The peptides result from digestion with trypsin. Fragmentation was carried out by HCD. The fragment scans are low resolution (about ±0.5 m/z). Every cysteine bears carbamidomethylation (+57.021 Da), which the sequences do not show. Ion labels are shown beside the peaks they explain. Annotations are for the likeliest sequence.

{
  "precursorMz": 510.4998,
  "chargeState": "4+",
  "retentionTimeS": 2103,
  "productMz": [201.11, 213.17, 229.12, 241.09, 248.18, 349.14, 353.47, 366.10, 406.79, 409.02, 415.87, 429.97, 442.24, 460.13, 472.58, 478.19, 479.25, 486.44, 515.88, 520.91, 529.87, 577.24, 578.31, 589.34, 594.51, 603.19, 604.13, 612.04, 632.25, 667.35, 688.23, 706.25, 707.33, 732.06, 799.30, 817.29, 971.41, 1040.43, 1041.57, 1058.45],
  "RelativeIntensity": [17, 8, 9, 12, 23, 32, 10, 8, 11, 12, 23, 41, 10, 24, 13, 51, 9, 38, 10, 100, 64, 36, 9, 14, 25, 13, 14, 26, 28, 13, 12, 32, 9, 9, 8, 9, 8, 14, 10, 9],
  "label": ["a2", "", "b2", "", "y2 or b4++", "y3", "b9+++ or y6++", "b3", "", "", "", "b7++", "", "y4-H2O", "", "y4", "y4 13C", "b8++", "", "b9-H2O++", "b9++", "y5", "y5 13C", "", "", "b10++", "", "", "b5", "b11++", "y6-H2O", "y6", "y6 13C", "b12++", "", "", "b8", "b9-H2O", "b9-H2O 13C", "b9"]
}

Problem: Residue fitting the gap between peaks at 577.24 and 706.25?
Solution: Here the gap is 129.01, a match for glutamate (E) with its residue mass of 129.04.

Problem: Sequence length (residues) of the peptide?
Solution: Residue count: 17.

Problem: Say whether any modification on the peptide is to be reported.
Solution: Modifications to report: none.

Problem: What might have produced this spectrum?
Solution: DLHEHPELSFQEVETTK 0.99

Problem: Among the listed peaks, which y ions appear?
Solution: y3, y4, y5 and y6.

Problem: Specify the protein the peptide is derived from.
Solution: N-acetylcysteine deacetylase (scmP, P54955), residues 16 to 32.

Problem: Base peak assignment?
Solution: For m/z 520.91, the assignment is b9-H2O++: the first 9 residues (DLHEHPELS), charge 2+ after loss of water.

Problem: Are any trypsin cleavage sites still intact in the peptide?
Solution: Missed sites: 0.